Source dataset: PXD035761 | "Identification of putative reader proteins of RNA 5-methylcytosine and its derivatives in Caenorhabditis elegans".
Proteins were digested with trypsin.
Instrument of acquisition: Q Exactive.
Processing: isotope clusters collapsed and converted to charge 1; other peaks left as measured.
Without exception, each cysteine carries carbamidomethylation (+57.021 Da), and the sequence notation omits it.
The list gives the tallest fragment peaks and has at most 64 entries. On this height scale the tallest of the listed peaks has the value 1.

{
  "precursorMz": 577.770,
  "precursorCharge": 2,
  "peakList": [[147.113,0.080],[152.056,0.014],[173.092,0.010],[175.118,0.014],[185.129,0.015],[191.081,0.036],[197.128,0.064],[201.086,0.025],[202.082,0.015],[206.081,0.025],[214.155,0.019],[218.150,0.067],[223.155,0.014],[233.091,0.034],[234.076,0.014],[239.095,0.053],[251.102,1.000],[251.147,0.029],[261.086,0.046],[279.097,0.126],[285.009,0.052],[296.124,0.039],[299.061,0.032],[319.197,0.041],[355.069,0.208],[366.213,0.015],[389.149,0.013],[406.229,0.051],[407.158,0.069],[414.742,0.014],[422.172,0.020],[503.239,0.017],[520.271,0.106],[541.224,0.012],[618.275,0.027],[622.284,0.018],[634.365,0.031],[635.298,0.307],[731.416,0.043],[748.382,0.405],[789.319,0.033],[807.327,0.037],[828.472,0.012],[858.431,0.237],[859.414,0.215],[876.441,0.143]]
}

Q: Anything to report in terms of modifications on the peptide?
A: None.

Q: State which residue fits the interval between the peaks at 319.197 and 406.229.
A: The residue matching the gap of 87.032 is serine (S), residue mass 87.032.

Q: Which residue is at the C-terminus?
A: That is lysine (K).

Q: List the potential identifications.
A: DYQLDNSTAK
Conf.: 99%

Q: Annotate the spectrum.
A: [(147.113, "y1"), (218.150, "y2"), (319.197, "y3"), (406.229, "y4"), (520.271, "y5"), (635.298, "y6"), (748.382, "y7"), (876.441, "y8"), (279.097, "b2"), (407.158, "b3"), (618.275, "y6-17"), (858.431, "y8-18"), (859.414, "y8-17"), (261.086, "b2-18"), (389.149, "b3-18"), (251.102, "a2"), (173.092, "int TA"), (202.082, "int NS")]